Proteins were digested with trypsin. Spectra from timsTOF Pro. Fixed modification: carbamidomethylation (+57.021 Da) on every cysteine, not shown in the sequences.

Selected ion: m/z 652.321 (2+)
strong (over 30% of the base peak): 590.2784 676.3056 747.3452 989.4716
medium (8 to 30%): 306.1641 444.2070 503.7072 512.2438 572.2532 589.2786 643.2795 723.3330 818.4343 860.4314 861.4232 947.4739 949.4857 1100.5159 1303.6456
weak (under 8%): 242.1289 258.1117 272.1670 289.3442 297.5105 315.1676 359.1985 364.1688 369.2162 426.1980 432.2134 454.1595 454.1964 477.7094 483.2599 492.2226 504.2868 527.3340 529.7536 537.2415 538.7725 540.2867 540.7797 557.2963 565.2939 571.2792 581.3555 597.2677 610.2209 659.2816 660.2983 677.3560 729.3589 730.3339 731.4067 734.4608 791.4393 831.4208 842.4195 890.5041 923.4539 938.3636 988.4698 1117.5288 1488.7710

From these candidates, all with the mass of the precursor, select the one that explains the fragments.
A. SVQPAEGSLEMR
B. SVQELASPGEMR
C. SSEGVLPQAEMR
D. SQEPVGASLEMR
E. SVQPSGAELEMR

Option B. Ion types: b and y; matched: 5 for A, 11 for B, 2 for C, 1 for D and 4 for E.

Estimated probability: 99%
Peak assignments: 747.3452 is y7, 676.3056 is y6, 989.4716 is y9, 444.2070 is b4, 589.2786 is y5, 1100.5159 is y10-NH3, 860.4314 is y8, 572.2532 is y5-NH3, 306.1641 is y2, 492.2226 is y4, 426.1980 is b4-H2O, 557.2963 is b5, 1117.5288 is y10, 842.4195 is y8-H2O, 315.1676 is b3, 659.2816 is y6-NH3, 369.2162 is internal-LASP